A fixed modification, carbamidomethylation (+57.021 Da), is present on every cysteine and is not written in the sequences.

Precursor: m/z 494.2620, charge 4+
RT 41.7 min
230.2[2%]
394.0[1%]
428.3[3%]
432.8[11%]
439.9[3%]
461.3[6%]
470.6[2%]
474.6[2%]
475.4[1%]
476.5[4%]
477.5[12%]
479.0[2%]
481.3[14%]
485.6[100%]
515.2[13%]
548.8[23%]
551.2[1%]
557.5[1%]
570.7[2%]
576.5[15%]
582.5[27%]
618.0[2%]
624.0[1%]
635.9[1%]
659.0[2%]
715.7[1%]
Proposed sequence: DNTTIINTGNKEQIKER 99%
Elemental formula: C81H140N26O31
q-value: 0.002
Taxon: Borreliella burgdorferi
Measured neutral mass: 1973.019 Da
Peak annotations: b8-H2O++ (428.3) | y11+++ (439.9) | y12+++ (477.5) | y13+++ (515.2) | y14+++ (548.8) | y15-H2O+++ (576.5) | y15+++ (582.5)

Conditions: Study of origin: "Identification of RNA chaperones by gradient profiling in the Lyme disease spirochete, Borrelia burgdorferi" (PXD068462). The sample originates from Borreliella burgdorferi. Recorded for this sample: run type: fraction series; strain: B31-5A4; material: cell lysate; medium: BSK-II medium; extract: glycerol gradient 10-40% fraction; fraction: fraction 7. Digestion enzyme: trypsin. Mass spectrometer LTQ Orbitrap Velos, fragmentation CID. Expect fragment mass errors of up to 0.5 m/z.